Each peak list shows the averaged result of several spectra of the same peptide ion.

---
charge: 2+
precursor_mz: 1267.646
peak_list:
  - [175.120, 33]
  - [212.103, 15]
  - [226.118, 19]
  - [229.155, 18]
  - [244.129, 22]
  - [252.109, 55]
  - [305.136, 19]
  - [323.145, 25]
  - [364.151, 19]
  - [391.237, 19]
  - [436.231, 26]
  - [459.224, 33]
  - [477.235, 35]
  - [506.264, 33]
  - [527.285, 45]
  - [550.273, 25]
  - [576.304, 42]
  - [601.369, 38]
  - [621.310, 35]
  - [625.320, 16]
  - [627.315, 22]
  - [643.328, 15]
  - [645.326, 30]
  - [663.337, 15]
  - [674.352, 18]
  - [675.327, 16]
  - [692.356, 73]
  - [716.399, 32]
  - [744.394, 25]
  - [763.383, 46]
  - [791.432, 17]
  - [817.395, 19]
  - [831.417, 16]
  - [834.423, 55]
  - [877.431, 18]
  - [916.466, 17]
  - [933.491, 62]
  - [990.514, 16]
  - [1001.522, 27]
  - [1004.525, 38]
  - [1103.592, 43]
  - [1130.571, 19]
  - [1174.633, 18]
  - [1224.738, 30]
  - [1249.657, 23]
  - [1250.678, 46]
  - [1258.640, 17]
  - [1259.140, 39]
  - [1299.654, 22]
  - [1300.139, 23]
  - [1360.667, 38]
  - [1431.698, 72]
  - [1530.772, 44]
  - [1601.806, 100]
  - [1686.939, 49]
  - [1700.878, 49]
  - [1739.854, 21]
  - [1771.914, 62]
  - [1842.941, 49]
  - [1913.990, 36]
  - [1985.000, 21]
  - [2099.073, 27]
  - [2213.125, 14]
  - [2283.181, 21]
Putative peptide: HNALNAAAAVAVATEEGIDDEAILR (prob. 0.99)
Monoisotopic mass: 2533.2772 Da; Intensity explained: 65%; Backbone bonds with an ion: 18 of 24; Protein's organism: Escherichia coli; Order taken from the database: H1-N2, T14-E15, G17-I18, E21-L24
Peak assignments: 175.120 y1 | 601.369 y5 | 716.399 y6 | 831.417 y7 | 1001.522 y9 | 1130.571 y10 | 1360.667 y12 | 1431.698 y13 | 1530.772 y14 | 1601.806 y15 | 1700.878 y16 | 1771.914 y17 | 1842.941 y18 | 1913.990 y19 | 1985.000 y20 | 2099.073 y21 | 2283.181 y23 | 252.109 b2 | 323.145 b3 | 436.231 b4 | 550.273 b5 | 621.310 b6 | 692.356 b7 | 763.383 b8 | 834.423 b9 | 933.491 b10 | 1004.525 b11 | 1103.592 b12 | 1174.633 b13 | 305.136 b3-H2O | 675.327 b7-NH3 | 817.395 b9-NH3 | 916.466 b10-NH3 | 1258.640 precursor-H2O^2 | 1259.140 precursor-NH3^2

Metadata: Organism(s): Escherichia coli. Peptides were fragmented with HCD.